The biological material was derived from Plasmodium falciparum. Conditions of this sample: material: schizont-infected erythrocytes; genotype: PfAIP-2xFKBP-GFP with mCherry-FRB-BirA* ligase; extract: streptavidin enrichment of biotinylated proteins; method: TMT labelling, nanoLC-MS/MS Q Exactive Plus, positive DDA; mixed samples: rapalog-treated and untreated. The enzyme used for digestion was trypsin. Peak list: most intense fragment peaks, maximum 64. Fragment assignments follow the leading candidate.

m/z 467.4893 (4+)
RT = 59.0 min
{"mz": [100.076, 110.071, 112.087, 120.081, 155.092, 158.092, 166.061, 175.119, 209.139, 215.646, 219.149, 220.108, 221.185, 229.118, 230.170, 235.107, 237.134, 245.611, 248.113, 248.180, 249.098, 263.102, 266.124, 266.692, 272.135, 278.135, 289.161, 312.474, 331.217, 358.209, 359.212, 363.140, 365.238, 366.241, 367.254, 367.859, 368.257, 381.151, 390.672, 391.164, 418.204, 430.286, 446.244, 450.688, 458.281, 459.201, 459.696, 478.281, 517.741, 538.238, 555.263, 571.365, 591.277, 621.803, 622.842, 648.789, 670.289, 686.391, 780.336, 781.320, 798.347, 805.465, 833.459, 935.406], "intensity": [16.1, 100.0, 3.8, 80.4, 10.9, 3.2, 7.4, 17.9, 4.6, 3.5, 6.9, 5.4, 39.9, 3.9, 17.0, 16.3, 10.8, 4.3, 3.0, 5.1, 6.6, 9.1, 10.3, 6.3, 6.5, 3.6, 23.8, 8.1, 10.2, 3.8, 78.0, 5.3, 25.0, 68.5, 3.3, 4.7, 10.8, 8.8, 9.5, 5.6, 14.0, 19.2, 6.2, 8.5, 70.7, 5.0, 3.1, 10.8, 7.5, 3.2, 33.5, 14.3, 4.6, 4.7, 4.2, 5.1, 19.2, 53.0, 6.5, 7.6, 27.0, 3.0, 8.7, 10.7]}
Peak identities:
- 175.119: y1
- 289.161: y2
- 418.204: y3
- 555.263: y4
- 278.135: y4++
- 670.289: y5
- 798.347: y6
- 935.406: y7
- 312.474: y7+++
- 517.741: y8++
- 591.277: y9++
- 648.789: y10++
- 359.212: b1
- 458.281: b2
- 571.365: b3
- 686.391: b4
- 833.459: b5
- 158.092: y1-NH3
- 272.135: y2-NH3
- 538.238: y4-NH3
- 780.336: y6-H2O
- 781.320: y6-NH3
- 390.672: y6-H2O++
- 391.164: y6-NH3++
- 459.201: y7-H2O++
- 459.696: y7-NH3++
- 331.217: a1
- 430.286: a2
- 805.465: a5
- 209.139: int. VH-CO
- 229.118: int. LD
- 235.107: int. DF-CO
- 237.134: int. VH
- 263.102: int. DF
- 266.124: int. HQ
- 381.151: int. HQD
- 110.071: imm. H
- 112.087: imm. R-NH3
- 120.081: imm. F
- 230.170: whole tag
Interpretation: (tmt)-EVLDFVHQDHENR (prob. 99%)
Elemental formula: C78[13C]4H124N23[15N]O26
Calculated monoisotopic mass: 1865.9223 Da
Precursor error: +3.1 ppm
Cleavages seen: 12 of 12
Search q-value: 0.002
From protein: Translocation protein SEC63, putative (PF3D7_1318800, Q8IEC8)
Position in protein: 413-425
Organism: Plasmodium falciparum
Observed mass: 1865.928 Da